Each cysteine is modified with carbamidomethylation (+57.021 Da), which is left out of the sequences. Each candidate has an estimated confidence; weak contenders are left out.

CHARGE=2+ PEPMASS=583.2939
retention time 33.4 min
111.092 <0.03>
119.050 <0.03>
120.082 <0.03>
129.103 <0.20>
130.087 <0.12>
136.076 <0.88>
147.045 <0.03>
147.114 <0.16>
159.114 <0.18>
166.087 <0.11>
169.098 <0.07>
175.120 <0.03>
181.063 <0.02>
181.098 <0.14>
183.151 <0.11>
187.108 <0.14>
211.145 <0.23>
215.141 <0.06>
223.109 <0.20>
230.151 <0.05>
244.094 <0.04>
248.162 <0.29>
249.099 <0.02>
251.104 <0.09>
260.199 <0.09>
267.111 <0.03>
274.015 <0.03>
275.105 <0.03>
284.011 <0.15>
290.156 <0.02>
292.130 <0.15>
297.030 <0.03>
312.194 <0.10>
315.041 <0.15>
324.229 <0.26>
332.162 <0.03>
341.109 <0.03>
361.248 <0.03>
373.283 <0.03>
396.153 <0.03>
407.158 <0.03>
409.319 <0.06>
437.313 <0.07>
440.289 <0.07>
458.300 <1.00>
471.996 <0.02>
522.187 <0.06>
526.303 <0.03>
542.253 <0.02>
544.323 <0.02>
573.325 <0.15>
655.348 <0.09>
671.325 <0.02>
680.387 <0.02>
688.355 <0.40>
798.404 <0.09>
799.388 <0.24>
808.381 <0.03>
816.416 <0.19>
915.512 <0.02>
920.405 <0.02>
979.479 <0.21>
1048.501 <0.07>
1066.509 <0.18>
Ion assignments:
  147.114 y1+ +K
  248.162 y2+ +T
  361.248 y3+ +L
  458.300 y4+ +P
  573.325 y5+ +D
  688.355 y6+ +D
  816.416 y7+ +Q
  979.479 y8+ +Y
  1066.509 y9+ +S
  187.108 b2+ +VS
  129.103 y1-H2O+
  130.087 y1-NH3+
  230.151 y2-H2O+
  440.289 y4-H2O+
  671.325 y6-NH3+
  798.404 y7-H2O+
  799.388 y7-NH3+
  1048.501 y9-H2O+
  169.098 b2-H2O+
  332.162 b3-H2O+
  159.114 a2+
  183.151 int. PL-CO
  211.145 int. PL
  215.141 int. LT
  223.109 int. SY-CO
  244.094 int. QD
  251.104 int. SY
  292.130 int. YQ
  312.194 int. PLT
  407.158 int. YQD
  522.187 int. YQDD
  136.076 Y immonium
Putative peptide: VSYQDDPLTK
Est. probability: 99%
PTMs: none
Mass error: +6.0 ppm
Explained intensity: 77%
Cleavages seen: 9 of 9
Protein match: Signal transducer and activator of transcription 2 (STAT2, P52630)
Location: 286-295
Organism: Homo sapiens
Measured neutral mass: 1164.573 Da

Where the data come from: The biological material was derived from Homo sapiens. The peptide ions were fragmented by HCD.